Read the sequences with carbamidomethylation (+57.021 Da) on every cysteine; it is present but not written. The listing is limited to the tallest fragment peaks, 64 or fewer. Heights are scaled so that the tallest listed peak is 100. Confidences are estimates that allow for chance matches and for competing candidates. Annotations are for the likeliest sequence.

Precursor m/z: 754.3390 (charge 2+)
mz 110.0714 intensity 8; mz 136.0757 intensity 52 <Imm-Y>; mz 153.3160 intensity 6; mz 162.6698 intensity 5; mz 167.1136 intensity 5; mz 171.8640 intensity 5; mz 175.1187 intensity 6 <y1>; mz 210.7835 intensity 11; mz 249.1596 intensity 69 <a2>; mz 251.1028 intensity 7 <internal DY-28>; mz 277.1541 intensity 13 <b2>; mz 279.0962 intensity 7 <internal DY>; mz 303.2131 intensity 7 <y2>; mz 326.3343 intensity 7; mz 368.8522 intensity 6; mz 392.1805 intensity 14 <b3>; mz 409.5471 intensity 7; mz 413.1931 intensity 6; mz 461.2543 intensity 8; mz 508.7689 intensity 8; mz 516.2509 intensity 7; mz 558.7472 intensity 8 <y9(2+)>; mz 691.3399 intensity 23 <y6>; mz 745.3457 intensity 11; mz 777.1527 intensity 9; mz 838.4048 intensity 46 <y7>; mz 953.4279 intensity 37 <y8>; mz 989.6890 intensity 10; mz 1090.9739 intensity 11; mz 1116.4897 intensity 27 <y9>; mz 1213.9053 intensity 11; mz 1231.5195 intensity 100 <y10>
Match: YIDYDFGSDEKR
Est. probability: 99%
Lower-ranked matches: nothing close
PTMs: none
Precursor mass error: +0.5 ppm
Explained intensity: 75%
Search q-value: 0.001
Observed mass: 1506.663 Da
Residues whose order the peaks leave open: Y1-I2, G7-E10

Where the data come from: The sample under study is from Apis mellifera. Sample conditions: material: crude venom. The peptides come from proteins digested with trypsin. The instrument was Q Exactive HF-X.